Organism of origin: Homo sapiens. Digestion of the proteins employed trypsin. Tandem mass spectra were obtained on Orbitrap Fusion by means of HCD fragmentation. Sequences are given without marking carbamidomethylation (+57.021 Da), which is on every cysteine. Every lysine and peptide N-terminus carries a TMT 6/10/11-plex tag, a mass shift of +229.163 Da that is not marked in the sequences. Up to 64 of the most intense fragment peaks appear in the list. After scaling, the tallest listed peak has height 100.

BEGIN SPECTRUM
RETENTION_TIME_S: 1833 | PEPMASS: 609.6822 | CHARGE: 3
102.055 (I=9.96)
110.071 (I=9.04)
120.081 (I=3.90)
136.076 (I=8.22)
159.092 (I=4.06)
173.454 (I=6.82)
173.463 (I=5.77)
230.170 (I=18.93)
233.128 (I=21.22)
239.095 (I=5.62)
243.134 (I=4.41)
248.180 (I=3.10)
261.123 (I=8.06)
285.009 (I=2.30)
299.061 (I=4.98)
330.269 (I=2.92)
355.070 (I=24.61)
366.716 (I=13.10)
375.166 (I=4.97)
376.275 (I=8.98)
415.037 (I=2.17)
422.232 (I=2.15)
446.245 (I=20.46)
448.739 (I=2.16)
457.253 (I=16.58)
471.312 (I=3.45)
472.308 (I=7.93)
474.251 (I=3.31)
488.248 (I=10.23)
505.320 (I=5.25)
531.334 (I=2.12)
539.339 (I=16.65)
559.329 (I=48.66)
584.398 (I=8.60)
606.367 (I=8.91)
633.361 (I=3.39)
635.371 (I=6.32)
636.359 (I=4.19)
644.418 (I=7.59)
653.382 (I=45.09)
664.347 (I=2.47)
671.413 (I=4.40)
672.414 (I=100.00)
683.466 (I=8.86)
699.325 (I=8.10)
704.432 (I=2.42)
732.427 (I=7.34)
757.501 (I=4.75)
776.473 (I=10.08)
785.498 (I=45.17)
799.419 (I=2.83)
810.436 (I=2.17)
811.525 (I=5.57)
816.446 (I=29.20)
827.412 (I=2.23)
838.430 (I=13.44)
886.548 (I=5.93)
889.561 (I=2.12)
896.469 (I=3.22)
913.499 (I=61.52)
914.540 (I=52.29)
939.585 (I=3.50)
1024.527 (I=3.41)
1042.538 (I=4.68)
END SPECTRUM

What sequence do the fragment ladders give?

In neutral form, the 3+ precursor at m/z 609.6822 has a mass of 1826.025 Da.

y series (read from the C-terminus; start 19.018, water plus a proton):
y2 539.339: +520.321 = a gap that may be K(+229.16) + Y (this step gives no order)
y3 653.382: +114.043 = N
y4 816.446: +163.064 = Y
y5 913.499: +97.053 = P
y6 1042.538: +129.039 = E
Mass difference, last y ion to MH+: 784.49 = an open gap

Series: b; read from: N-terminus; start: a proton (1.007):
b2 446.245: +445.238 = a gap that may be D + T, or E + S, after taking off the terminal +229.16 (this step gives no order)
b3 559.329: +113.084 = L/I
b4 672.414: +113.085 = L/I
b5 785.498: +113.084 = L/I
b6 914.540: +129.042 = E

Together the steps give [445.238]LLLEPYN[520.321], with each open stretch written as its mass. Any L could be I.

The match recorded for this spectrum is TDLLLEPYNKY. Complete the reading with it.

445.238: [+229.1629]-TD, 445.238 by calculation
520.321: K[+229.1629]Y, 520.321 by calculation
Calculated mass 1826.023 Da; observed 1826.025 Da.

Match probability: 0.99
Matched peaks:
m/z 102.055: imm(E)
m/z 136.076: imm(Y)
m/z 230.170: intact tag
m/z 233.128: internal-PY-CO
m/z 243.134: internal-LE
m/z 261.123: internal-PY
m/z 375.166: internal-PYN
m/z 446.245: b2+
m/z 448.739: y5-NH3++
m/z 457.253: y5++
m/z 472.308: internal-NK
m/z 531.334: a3+
m/z 539.339: y2+
m/z 559.329: b3+
m/z 635.371: y3-H2O+
m/z 636.359: y3-NH3+
m/z 644.418: a4+
m/z 653.382: y3+
m/z 672.414: b4+
m/z 732.427: internal-PYNK
m/z 757.501: a5+
m/z 785.498: b5+
m/z 799.419: y4-NH3+
m/z 816.446: y4+
m/z 886.548: a6+
m/z 896.469: y5-NH3+
m/z 913.499: y5+
m/z 914.540: b6+
m/z 1024.527: y6-H2O+
m/z 1042.538: y6+